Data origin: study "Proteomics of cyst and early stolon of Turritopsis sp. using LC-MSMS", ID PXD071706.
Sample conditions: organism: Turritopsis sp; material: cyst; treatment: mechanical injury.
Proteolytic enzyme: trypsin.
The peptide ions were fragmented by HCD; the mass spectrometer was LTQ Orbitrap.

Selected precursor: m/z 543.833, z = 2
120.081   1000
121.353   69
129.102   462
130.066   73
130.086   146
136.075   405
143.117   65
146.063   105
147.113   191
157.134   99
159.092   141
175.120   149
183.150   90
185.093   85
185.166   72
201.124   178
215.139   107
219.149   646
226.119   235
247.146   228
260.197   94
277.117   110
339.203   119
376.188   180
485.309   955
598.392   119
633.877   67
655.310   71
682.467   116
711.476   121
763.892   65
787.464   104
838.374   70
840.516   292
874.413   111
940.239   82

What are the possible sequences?
VFELIPQLK (prob. 0.99)

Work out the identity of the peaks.
  147.113 y(1)
  260.197 y(2)
  485.309 y(4)
  598.392 y(5)
  711.476 y(6)
  840.516 y(7)
  247.146 b(2)
  376.188 b(3)
  129.102 y(1)-H2O
  130.086 y(1)-NH3
  219.149 a(2)
  226.119 internal-PQ
  277.117 internal-FE
  339.203 internal-IPQ
  120.081 imm F